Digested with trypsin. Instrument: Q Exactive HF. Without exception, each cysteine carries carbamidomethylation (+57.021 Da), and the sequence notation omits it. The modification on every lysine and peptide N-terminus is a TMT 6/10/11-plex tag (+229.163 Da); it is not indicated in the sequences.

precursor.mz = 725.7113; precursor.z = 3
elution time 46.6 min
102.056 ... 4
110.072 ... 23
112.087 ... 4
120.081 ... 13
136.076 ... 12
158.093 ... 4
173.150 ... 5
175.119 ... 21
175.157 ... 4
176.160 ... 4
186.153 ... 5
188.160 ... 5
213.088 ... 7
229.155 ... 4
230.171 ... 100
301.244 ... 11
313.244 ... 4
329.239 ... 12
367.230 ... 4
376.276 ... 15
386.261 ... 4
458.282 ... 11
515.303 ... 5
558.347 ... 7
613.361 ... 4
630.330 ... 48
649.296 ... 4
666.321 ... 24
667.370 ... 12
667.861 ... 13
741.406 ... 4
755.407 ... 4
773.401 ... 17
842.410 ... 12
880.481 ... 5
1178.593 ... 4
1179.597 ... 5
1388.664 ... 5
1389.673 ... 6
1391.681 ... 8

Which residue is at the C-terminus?
R (arginine).

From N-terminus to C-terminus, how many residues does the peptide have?
Number of residues: 15.

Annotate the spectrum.
intact tag at 230.171, b4 at 630.330, y6 at 666.321, y1 at 175.119, y11^2 at 773.401, immonium F at 120.081, b6 at 842.410, immonium Y at 136.076, b1 at 329.239, a1 at 301.244, b2 at 458.282, int(DP) at 213.088, int(PDFYK) at 880.481, b3 at 515.303, immonium R-17 at 112.087, y6-17 at 649.296, immonium E at 102.056, b9^2 at 755.407, y1-17 at 158.093

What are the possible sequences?
VEGDPDFYKPGSSYR (0.99)

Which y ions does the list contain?
y1, y6 and y11.

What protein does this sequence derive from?
Spondin-1 (Spon1, Q8VCC9), residues 65 to 79 (other genes whose proteins hold it: 1).

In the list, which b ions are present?
b1, b2, b3, b4, b6 and b9.

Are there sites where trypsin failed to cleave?
Missed sites: 0.